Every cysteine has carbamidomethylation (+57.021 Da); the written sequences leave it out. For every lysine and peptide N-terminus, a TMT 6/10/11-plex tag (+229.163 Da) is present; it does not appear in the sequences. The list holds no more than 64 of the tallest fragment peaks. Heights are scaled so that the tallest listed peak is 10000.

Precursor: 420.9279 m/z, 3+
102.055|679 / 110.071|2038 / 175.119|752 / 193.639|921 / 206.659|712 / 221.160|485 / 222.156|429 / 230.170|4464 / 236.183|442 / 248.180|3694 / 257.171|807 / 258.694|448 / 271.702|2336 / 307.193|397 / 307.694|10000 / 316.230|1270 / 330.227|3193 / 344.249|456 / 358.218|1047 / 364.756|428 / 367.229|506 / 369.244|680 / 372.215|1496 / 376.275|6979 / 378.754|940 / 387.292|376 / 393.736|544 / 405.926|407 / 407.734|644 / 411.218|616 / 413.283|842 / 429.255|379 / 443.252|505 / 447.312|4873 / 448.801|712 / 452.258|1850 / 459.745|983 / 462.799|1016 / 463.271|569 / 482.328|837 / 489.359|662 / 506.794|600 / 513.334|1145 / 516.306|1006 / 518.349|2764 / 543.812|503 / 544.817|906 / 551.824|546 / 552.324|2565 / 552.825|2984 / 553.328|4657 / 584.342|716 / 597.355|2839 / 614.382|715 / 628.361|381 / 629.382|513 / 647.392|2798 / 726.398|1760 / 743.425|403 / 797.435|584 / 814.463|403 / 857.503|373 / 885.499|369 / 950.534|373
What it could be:
1. RIDEAAK (confidence 0.70)
2. RLDEAAK (confidence 0.25)
The sequence fits with Ile and with Leu.
Observed mass: 1259.762 Da
Interpreted peaks, taking the likeliest candidate: 307.69 is b3^2, 376.28 is y1, 447.31 is y2, 230.17 is whole tag, 597.36 is b3-NH3, 647.39 is y4, 518.35 is y3, 726.40 is b4-NH3, 372.22 is b4^2, 193.64 is b1^2, 482.33 is b2-NH3, 614.38 is b3, 102.06 is imm E, 407.73 is b5^2, 797.44 is b5-NH3, 629.38 is y4-H2O, 443.25 is b6^2, 743.43 is b4, 814.46 is b5, 857.50 is a6, 885.50 is b6

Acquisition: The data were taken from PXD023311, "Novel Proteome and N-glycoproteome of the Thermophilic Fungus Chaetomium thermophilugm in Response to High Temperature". Origin (species): Thermochaetoides thermophila. Recorded for this sample: strain: CGMCC 3.17990; material: mycelium; medium: CCM medium; time: 3 days growth; temperature: 30, 50 and 55 °C mixed in one TMT set; fraction: 17. Protease: trypsin. MS/MS on Q Exactive Plus, fragmentation by HCD.